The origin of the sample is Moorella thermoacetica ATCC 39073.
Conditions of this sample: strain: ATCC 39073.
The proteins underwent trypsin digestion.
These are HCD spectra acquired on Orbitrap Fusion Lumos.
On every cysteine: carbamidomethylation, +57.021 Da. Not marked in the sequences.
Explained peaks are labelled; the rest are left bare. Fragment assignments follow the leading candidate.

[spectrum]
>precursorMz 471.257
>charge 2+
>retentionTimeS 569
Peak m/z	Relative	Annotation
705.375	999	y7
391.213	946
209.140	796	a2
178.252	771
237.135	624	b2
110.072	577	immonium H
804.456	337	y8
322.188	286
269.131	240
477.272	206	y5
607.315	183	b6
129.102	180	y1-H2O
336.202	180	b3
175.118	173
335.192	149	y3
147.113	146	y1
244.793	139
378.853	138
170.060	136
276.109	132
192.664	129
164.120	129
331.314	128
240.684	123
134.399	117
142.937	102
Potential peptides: {"HVVEAATSK": "99%"}
Modifications: none; Molecular formula: C40H68N12O14; Calculated mass: 940.4978 Da; Share of listed intensity explained: 54%; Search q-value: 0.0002; Measured neutral mass: 940.499 Da; Cleavage: one end was not made by the enzyme